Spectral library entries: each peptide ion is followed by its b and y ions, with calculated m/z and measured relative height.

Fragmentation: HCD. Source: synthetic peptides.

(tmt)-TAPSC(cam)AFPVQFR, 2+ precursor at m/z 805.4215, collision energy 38
175.119[380](y1) 322.187[100](y2) 331.218[1000](b1) 402.255[770](b2) 450.246[70](y3)
549.314[30](y4) 586.340[120](b4) 604.798[10](y10(2+)) 646.367[320](y5) 746.370[140](b5)
793.436[120](y6) 817.408[370](b6) 864.473[90](y7) 964.476[350](b7) 1024.503[60](y8)
1111.535[80](y9) 1160.597[30](b9) 1208.588[430](y10) 1279.625[170](y11) 1288.656[10](b10)

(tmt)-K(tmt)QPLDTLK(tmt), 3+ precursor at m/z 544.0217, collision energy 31
294.218[80](b1(2+)) 358.247[400](b2(2+)) 376.276[160](y1) 406.773[40](b3(2+)) 458.289[40](y6(2+))
463.315[250](b4(2+)) 489.360[100](y2) 520.829[1000](b5(2+)) 522.319[40](y7(2+)) 571.353[120](b6(2+))
587.428[60](b1) 590.407[500](y3) 627.895[90](b7(2+)) 705.434[210](y4) 715.487[70](b2)
818.518[50](y5) 915.571[200](y6) 1040.651[30](b5) 1043.630[30](y7) 1254.782[10](b7)

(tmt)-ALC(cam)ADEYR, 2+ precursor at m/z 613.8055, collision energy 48
175.119[1000](y1) 301.207[860](b1) 338.182[970](y2) 414.291[500](b2) 467.225[430](y3)
574.322[300](b3) 582.252[40](y4) 645.359[90](b4) 653.289[40](y5) 760.386[350](b5)
813.320[30](y6) 889.429[30](b6) 926.404[20](y7)

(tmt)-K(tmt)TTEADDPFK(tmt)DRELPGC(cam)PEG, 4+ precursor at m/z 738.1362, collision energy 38
205.082[40](y2) 294.218[40](b1(2+)) 302.135[390](y3) 344.742[20](b2(2+)) 395.265[20](b3(2+))
459.787[110](b4(2+)) 462.165[40](y4) 495.305[40](b5(2+)) 552.819[210](b6(2+)) 587.428[40](b1)
607.684[30](b10(3+)) 610.332[1000](b7(2+)) 616.240[70](y6) 646.026[80](b11(3+)) 658.859[30](b8(2+))
688.476[20](b2) 741.074[40](b13(3+)) 778.768[40](b14(3+)) 811.119[10](b15(3+)) 817.414[10](y12(2+))
830.127[30](b16(3+)) 865.940[340](y13(2+)) 883.470[50](b17(3+)) 918.566[20](b4) 923.454[30](y14(2+))
968.535[20](b11(2+)) 1014.467[50](y9) 1016.486[20](y16(2+)) 1104.630[60](b6) 1129.494[10](y10)
1219.657[150](b7)

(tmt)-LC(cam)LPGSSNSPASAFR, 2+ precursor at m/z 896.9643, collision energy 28
175.119[220](y1) 322.187[40](y2) 343.254[530](b1) 393.224[40](y3) 480.257[30](y4)
503.285[700](b2) 589.283[80](y12(2+)) 616.369[1000](b3) 645.826[20](y13(2+)) 648.346[110](y6)
713.422[30](b4) 725.841[10](y14(2+)) 735.378[60](y7) 770.443[40](b5) 849.421[40](y8)
857.475[60](b6) 936.453[60](y9) 944.507[20](b7) 1023.485[30](y10) 1058.550[40](b8)
1080.507[50](y11) 1145.582[100](b9) 1177.560[720](y12) 1290.644[110](y13) 1313.672[20](b11)
1400.704[10](b12) 1450.674[130](y14) 1618.810[20](b14)

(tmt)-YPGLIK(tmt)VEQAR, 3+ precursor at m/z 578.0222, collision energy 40
175.119[290](y1) 246.156[40](y2) 374.215[160](y3) 393.234[480](b1) 480.295[30](y6(2+))
490.286[10](b2) 503.257[70](y4) 536.837[40](y7(2+)) 547.308[130](b3) 565.871[230](b6(2+))
593.379[50](y8(2+)) 602.326[90](y5) 615.405[70](b7(2+)) 621.890[90](y9(2+)) 660.392[180](b4)
670.417[1000](y10(2+)) 679.926[130](b8(2+)) 743.955[70](b9(2+)) 773.476[60](b5) 779.474[60](b10(2+))
959.584[60](y6) 1072.668[50](y7) 1242.773[30](y9) 1339.826[70](y10)

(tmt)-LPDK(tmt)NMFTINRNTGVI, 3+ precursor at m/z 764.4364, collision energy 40
132.102[40](y1) 231.170[150](y2) 343.254[1000](b1) 440.307[30](b2) 456.800[60](b4(2+))
513.821[190](b5(2+)) 555.334[340](b3) 579.341[160](b6(2+)) 652.875[180](b7(2+)) 659.383[70](y6)
703.399[210](b8(2+)) 759.941[70](b9(2+)) 773.426[90](y7) 816.963[60](b10(2+)) 868.988[230](y13(2+))
886.510[90](y8) 926.501[30](y14(2+)) 975.027[330](y15(2+)) 987.558[100](y9) 1002.559[30](b13(2+))
1031.069[20](b14(2+)) 1134.627[80](y10) 1265.667[40](y11) 1379.710[40](y12)

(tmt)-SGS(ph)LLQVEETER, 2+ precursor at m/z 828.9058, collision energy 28
175.119[1000](y1) 304.162[120](y2) 317.202[330](b1) 374.224[220](b2) 405.209[450](y3)
534.252[560](y4) 541.222[100](b3) 663.294[230](y5) 762.363[350](y6) 767.390[280](b5)
890.421[390](y7) 895.449[240](b6) 994.517[80](b7) 1003.505[280](y8) 1116.589[490](y9)
1123.560[130](b8)

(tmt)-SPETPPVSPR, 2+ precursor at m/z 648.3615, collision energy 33
175.119[70](y1) 272.172[100](y2) 317.202[1000](b1) 326.692[20](y6(2+)) 359.204[60](y3)
490.264[40](y9(2+)) 543.298[230](b3) 555.325[40](y5) 644.345[410](b4) 652.378[300](y6)
753.425[230](y7) 882.468[30](y8) 937.519[110](b7) 979.521[570](y9) 1024.551[110](b8)
1121.604[20](b9)